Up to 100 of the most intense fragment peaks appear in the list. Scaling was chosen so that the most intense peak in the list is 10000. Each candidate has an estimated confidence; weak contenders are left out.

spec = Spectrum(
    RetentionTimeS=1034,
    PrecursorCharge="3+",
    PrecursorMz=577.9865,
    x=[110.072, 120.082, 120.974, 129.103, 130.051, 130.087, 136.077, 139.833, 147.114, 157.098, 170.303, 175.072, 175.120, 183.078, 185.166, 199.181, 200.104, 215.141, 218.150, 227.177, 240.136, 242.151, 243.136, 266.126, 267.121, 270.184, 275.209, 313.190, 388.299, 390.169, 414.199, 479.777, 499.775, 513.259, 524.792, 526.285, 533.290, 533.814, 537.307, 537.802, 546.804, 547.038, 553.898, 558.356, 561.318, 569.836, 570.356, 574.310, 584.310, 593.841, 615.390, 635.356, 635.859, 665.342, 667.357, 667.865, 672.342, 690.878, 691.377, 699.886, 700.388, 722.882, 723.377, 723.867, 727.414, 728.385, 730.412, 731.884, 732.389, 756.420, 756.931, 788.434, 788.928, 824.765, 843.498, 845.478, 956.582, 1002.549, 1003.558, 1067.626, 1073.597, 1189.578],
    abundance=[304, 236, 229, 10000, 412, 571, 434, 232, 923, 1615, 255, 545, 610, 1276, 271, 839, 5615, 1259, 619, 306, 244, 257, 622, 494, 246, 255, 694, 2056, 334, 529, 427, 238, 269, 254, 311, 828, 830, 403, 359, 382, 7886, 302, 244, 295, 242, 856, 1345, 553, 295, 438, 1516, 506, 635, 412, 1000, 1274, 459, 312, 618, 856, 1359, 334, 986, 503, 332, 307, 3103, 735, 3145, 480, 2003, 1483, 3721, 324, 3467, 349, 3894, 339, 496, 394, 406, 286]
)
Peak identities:
a2 129.103
y1-NH3 130.087
y1 147.114
b2 157.098
b3 270.184
y2 275.209
y3 388.299
internal-IEM(ox) 390.169
y9(2+) 537.307
y10(2+) 593.841
y11(2+) 667.357
y12-CH4SO(2+) 699.886
y12-CH4SO(2+) 13C 700.388
y12-H2O(2+) 722.882
y12-NH3(2+) 723.377
y6-H2O 727.414
y6-NH3 728.385
y12(2+) 731.884
y13(2+) 788.434
y8 1002.549
y9 1073.597
Interpretation: GVIEM(ox)LAEKNQDIKK
Est. probability: 99%
Runners-up: none
Mods: oxidation on M5; Molecular formula: C74H130N20O25S; Calculated monoisotopic mass: 1730.9237 Da; Bond coverage: 9 of 14; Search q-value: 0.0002; Residues whose order the peaks leave open: G1-V2, E8-D12

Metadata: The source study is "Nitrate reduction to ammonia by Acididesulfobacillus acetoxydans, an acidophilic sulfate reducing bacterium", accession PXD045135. Derived from Acididesulfobacillus acetoxydans. The sample: strain: DSM 29876; material: cells; medium: anoxic basal medium with glycerol and yeast extract; time: mid-exponential phase; treatment: nitrate as electron acceptor (20 mM nitrate). Digest: trypsin. For these measurements the instrument was Orbitrap Exploris 480 and fragmentation was done by HCD.